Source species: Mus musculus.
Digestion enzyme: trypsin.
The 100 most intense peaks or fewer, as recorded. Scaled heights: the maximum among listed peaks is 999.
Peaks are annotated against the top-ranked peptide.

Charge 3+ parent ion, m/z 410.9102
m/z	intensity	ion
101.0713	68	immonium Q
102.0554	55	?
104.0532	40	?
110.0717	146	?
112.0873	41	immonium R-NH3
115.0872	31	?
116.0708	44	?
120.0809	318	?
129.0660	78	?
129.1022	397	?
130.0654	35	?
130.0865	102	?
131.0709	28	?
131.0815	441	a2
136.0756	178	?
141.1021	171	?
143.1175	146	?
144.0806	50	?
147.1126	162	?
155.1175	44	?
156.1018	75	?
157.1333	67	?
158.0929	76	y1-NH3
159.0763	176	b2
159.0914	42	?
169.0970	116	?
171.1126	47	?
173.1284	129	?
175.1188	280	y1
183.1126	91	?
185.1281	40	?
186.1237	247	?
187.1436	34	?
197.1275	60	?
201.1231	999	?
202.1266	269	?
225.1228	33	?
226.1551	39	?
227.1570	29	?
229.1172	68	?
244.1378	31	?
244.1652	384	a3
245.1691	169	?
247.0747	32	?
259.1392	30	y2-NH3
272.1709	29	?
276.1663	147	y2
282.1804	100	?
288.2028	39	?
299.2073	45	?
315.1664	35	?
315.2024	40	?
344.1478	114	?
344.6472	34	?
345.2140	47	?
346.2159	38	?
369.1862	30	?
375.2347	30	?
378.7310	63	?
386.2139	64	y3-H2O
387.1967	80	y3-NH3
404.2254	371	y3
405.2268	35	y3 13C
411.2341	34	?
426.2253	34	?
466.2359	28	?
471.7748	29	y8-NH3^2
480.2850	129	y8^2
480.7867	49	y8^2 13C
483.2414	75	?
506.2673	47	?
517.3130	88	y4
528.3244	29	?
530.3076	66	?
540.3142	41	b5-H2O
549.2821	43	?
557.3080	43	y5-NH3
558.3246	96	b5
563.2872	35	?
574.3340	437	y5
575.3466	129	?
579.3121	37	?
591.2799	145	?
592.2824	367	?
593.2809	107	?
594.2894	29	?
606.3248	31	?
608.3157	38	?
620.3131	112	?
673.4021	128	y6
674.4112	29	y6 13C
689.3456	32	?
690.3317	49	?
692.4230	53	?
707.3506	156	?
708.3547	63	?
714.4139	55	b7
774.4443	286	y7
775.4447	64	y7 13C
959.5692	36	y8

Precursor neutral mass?
The m/z less the proton mass (1.00728), all multiplied by 3, is 1229.709 Da.

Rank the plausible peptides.
SAIK(+57.02)TVGLQTR
Conf.: good, 90%

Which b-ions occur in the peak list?
b2, b5 and b7.

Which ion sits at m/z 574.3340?
m/z: 574.3340 | Ion: y5 | Description: the last 5 residues (GLQTR), charge 1+

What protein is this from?
Very-long-chain 3-oxoacyl-CoA reductase (Hsd17b12, O70503), residues 258 to 268.

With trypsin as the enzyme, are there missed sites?
None were missed.